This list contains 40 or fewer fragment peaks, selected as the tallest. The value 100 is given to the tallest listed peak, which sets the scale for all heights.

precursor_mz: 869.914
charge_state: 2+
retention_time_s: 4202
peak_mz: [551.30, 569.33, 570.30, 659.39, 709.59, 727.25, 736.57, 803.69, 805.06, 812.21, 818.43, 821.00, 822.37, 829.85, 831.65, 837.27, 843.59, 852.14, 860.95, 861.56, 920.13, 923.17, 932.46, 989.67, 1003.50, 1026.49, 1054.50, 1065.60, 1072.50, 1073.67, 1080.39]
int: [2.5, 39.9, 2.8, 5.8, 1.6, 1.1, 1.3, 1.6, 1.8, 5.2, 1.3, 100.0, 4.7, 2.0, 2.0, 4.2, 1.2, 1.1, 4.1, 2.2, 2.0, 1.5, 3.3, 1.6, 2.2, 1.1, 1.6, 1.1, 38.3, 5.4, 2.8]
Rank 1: [TMT6plex]-ASAAEGSEAS[Phospho]PPSLR (fairly high)
Theoretical neutral mass: 1737.8137 Da; Species: Mus musculus; Order taken from the database: A1-E5, G6-E8, P11-R15
Matched peaks: 551.30 [y5-H2O+], 569.33 [y5+], 570.30 [y5+ 13C], 659.39 [b5+], 821.00 [prec-H3PO4++], 860.95 [prec-H2O++], 932.46 [b8+], 1003.50 [b9+], 1072.50 [b10-H3PO4+], 1073.67 [b10-H3PO4+ 13C], 1080.39 [y10+]

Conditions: The material is from Mus musculus. Conditions of this sample: material: striatum; treatment: L-DOPA; extract: phosphopeptide enrichment (Fe-NTA). Digestion was done with trypsin. Acquired on Orbitrap Fusion with CID. MS2 resolution: low (0.5 m/z tolerance).